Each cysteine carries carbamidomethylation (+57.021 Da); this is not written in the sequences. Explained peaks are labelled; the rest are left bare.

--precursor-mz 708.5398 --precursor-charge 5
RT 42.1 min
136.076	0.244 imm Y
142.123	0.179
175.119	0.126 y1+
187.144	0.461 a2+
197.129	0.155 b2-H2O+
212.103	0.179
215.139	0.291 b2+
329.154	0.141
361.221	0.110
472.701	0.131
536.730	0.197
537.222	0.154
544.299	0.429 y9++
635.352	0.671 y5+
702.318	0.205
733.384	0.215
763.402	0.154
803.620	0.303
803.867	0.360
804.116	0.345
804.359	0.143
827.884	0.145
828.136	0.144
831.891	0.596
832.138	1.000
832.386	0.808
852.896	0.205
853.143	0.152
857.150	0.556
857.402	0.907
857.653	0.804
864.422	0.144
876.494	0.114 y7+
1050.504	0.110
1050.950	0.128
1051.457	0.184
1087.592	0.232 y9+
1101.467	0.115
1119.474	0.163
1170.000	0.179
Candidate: ITLYEDRGFQGRHYECSSDHPNLQPYLSR, probability 60%
Measured neutral mass: 3537.663 Da
Apparently also in the isolation window: RGDYADHQQWMGLSDSVR, charge 3, m/z 707.66; its peaks: 361.221 y3+, 733.384 y7+, 864.422 y8+, 1050.504 y9+

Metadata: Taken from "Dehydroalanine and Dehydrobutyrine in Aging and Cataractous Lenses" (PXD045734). The sample under study is from Homo sapiens. Sample details: material: lens fiber cells; extract: urea-insoluble fraction; lens region: outer nucleus. The peptides come from proteins digested with trypsin. Note that the data were acquired on Q Exactive with HCD fragmentation.